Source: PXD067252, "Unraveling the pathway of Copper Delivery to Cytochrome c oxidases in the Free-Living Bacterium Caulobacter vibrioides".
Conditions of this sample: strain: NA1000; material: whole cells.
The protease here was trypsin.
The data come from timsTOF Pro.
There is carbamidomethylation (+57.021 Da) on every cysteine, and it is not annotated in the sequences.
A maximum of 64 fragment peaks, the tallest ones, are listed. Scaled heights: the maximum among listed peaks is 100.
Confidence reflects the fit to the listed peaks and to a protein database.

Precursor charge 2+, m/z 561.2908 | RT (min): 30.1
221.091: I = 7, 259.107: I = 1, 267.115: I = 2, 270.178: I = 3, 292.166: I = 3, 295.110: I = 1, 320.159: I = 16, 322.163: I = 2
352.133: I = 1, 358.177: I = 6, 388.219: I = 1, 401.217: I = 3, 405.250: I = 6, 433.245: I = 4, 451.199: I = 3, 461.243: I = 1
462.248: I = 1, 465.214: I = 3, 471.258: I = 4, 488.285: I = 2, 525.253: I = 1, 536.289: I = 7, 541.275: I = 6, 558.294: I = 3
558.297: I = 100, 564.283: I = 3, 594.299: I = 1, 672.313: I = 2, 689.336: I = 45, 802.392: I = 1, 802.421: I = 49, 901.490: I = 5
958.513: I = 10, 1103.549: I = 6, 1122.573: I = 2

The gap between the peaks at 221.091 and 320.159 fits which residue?
The peaks are 99.068 apart, matching valine (V) with residue mass 99.068.

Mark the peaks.
461.243 y4
558.297 y5 +P
689.336 y6 +M
802.421 y7 +L
901.490 y8 +V
958.513 y9 +G
221.091 b2 +YG
320.159 b3 +V
433.245 b4 +L
564.283 b5 +M
541.275 y5-NH3
672.313 y6-NH3
292.166 a3
405.250 a4
536.289 a5
270.178 int GVL
401.217 int GVLM

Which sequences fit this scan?
YGVLMPNTAR, firm, 99%

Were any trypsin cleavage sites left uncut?
It has none.

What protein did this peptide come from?
Ribonuclease E (rne, A0A0H3CAR6), residues 183 to 192.

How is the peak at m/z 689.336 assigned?
m/z 689.336 = y6; the last 6 residues (MPNTAR), charge 1+.